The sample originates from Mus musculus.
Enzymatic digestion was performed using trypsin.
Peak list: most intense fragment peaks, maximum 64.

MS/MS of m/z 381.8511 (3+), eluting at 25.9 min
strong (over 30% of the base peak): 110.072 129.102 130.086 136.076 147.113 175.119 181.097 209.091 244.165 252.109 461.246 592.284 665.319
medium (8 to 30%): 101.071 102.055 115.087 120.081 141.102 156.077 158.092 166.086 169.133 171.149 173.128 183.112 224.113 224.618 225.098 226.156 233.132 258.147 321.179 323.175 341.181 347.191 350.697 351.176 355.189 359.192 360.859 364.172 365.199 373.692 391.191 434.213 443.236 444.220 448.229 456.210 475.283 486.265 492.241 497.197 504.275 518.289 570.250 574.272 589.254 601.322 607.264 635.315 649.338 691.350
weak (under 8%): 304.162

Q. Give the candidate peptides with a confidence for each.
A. {"HNLTADTSER": "99%"}

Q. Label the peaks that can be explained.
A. {"y1": 175.12, "y2": 304.16, "y3": 391.19, "y4": 492.24, "y5": 607.26, "b2": 252.11, "y1-NH3": 158.09, "y5-H2O": 589.25, "b4-H2O": 448.23, "b4-H2O²⁺": 224.62, "a2": 224.11, "imm(E)": 102.06, "imm(H)": 110.07}

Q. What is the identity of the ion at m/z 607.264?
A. m/z 607.264 is assigned as y5, that is, the last 5 residues (DTSER), charge 1+.

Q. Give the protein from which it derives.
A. Sodium/hydrogen exchanger 2 (Slc9a2, Q3ZAS0), residues 623 to 632.

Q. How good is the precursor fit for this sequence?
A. The error is -0.1 ppm relative to the theoretical m/z of 381.8511.

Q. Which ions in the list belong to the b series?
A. b2.